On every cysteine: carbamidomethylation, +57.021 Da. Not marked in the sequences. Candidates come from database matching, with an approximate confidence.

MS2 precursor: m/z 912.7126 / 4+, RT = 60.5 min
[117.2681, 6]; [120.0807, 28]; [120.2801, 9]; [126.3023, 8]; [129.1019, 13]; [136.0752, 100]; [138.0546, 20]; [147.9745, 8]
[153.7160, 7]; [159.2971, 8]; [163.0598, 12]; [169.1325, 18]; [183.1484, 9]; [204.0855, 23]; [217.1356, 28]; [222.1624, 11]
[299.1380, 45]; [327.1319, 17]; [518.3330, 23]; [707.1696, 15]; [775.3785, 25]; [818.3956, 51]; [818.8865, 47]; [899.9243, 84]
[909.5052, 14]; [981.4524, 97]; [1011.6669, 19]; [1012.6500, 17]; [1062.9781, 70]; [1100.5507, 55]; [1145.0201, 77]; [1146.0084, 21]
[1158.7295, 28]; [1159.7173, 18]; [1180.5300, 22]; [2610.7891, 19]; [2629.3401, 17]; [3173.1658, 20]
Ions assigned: imm. F (120.08), y1-18 (129.10), imm. Y (136.08), YY-28 internal (299.14), YY internal (327.13), b4 (518.33), y14(2+) (818.40), y15(2+) (899.92), y16(2+) (981.45), b9 (1011.67), y17(2+) (1062.98), b10 (1158.73)
Best hit: KYLLPILGLFMAYYYYSANEEFRPEMLQGK (prob. 0.60)
Measured neutral mass: 3646.821 Da

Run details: Taxonomy: Homo sapiens. The digest was prepared with trypsin. Acquired with HCD fragmentation.